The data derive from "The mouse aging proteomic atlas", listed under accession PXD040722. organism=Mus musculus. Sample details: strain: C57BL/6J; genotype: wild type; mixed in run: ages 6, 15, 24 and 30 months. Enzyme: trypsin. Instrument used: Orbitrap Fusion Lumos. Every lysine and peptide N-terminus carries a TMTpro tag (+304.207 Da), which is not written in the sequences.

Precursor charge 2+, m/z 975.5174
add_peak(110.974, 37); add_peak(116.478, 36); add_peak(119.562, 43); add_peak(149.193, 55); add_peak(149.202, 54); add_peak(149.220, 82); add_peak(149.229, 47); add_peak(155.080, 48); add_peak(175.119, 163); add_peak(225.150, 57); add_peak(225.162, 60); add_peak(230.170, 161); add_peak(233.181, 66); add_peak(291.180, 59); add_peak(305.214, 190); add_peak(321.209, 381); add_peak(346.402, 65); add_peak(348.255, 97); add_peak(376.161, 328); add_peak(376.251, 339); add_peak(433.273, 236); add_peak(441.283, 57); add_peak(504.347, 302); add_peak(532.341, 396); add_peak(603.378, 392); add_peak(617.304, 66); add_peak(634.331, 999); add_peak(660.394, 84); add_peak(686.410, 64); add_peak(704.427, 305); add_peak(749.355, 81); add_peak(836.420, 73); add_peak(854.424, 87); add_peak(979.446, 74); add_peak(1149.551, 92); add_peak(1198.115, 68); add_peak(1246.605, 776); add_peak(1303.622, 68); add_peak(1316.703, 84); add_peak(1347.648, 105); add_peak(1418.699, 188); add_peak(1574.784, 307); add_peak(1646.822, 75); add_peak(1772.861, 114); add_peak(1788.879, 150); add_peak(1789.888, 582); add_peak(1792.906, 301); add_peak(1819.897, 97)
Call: AGVATPGLTEDQLW(diox)R 0.90
Mods: dioxidation on W14 | Elemental formula: C79[13C]7H137N21[15N]2O28 | Monoisotopic mass: 1949.0179 Da | Precursor mass error: +1.2 ppm | Organism: Mus musculus | Measured neutral mass: 1949.020 Da | Residues the ladder does not order: G7-L8, T9-E10, Q12-W14
Peaks accounted for: 155.080 (int. PG), 175.119 (y1), 305.214 (whole tag), 348.255 (a1), 376.161 (y2-NH3), 376.251 (b1), 433.273 (b2), 504.347 (a3), 532.341 (b3), 603.378 (b4), 617.304 (y4-NH3), 634.331 (y4), 686.410 (b5-H2O), 704.427 (b5), 749.355 (y5), 979.446 (y7), 1149.551 (y9), 1246.605 (y10), 1316.703 (b11), 1347.648 (y11), 1418.699 (y12), 1574.784 (y14)